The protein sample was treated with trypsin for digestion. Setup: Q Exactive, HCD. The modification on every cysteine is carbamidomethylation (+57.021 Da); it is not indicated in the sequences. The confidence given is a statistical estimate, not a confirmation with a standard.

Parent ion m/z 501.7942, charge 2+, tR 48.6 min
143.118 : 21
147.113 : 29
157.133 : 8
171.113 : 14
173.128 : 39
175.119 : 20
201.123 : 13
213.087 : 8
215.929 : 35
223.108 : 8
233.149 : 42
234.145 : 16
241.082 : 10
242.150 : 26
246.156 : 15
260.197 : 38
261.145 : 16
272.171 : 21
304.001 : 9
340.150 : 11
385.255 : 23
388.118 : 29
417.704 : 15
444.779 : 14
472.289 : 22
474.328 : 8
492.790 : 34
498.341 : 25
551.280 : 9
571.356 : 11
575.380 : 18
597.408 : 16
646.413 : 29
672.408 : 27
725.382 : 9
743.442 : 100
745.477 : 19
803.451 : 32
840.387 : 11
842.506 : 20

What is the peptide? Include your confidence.
QEVATTLLK, near certain

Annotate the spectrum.
147.113 y1
241.082 b2-NH3
260.197 y2
340.150 b3-NH3
474.328 y4
492.790 p-H2O++
575.380 y5
646.413 y6
725.382 b7-H2O
745.477 y7

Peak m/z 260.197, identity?
m/z 260.197, ion y2, the last 2 residues (LK), charge 1+.

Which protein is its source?
Ras GTPase-activating protein 4B (RASA4B, A0A3Q1MDD9), residues 303 to 311.